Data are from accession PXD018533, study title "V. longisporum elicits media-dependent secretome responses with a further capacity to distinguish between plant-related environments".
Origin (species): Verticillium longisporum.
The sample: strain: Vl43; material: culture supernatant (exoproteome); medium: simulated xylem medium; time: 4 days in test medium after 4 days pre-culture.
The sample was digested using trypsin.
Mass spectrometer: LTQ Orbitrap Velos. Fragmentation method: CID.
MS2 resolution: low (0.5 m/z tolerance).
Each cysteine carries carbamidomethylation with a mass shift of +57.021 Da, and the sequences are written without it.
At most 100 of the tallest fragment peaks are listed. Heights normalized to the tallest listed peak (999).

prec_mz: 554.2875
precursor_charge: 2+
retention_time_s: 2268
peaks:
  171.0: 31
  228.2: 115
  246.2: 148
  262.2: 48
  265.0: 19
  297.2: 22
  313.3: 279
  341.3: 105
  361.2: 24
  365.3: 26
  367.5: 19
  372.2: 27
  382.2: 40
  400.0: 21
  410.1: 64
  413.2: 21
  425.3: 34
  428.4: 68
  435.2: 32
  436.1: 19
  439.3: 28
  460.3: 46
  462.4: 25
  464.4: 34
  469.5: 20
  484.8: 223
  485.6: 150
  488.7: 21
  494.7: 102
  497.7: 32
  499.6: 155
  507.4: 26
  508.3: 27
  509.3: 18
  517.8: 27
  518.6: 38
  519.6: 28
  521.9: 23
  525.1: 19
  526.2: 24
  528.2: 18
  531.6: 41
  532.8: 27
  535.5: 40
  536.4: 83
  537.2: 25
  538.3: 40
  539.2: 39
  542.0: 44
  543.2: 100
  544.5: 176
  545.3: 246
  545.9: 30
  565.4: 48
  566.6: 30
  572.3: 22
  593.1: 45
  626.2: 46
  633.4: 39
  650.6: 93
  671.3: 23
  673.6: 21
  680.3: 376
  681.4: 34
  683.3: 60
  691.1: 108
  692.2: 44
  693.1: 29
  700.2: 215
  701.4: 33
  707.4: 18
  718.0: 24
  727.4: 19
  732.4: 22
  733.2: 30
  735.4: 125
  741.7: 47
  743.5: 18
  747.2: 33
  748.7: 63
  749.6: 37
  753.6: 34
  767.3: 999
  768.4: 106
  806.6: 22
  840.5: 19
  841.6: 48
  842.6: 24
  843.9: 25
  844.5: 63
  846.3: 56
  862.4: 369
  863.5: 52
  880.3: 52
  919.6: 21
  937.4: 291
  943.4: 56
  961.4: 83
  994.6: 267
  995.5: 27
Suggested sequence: IGGLSN[Deamidated]GFDVK
Reliability: very high
Modifications: deamidation on N6; Chemical formula: C49H78N12O17; Matched intensity: 53%; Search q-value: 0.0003; Order not shown by the fragments: none
Explained peaks:
ion	m/z
b2	171.0
b3 or y2-H2O	228.2
y2	246.2
a4	313.3
b4	341.3
y3	361.2
b5-H2O	410.1
b5	428.4
y4	508.3
b6-NH3	526.2
b6	543.2
parent-H2O²⁺	545.3
y5	565.4
y6	680.3
y6 iso1	681.4
b8	747.2
y7	767.3
y7 iso1	768.4
b9	862.4
y8	880.3
y9	937.4
b10-H2O	943.4
b10	961.4
y10	994.6
y10 iso1	995.5